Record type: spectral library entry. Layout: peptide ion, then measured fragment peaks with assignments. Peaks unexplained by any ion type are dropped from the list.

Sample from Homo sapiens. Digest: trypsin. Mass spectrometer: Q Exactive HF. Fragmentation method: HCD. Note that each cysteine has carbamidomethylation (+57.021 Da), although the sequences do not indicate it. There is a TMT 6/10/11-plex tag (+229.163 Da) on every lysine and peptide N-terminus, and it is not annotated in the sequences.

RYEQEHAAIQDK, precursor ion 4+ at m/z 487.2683
110.072 86 Imm-H
230.170 81 tag ion
301.179 8 y3-H2O++
358.184 34 b6+++
376.275 72 y1
403.721 11 b4++
468.242 82 b5++
491.302 42 y2
536.772 100 b6++
572.291 33 b7++
602.334 30 y3-NH3
607.809 10 b8++
619.361 23 y3
661.352 8 b3-NH3
907.483 14 a5
935.479 20 b5
Confidence: very high

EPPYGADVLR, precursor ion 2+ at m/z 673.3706
136.076 16 Imm-Y
158.092 12 y1-NH3
175.119 53 y1
230.170 100 tag ion
271.176 11 y2-NH3
288.203 8 y2
331.217 61 a1
359.212 49 b1
387.271 43 y3
456.265 13 b2
504.209 12 internal PYGAD
601.261 38 internal PPYGAD
630.357 15 y6
773.403 9 b5
793.420 17 y7
890.472 25 y8
959.467 27 b7
969.514 10 y9-H2O
987.525 68 y9
Confidence: very high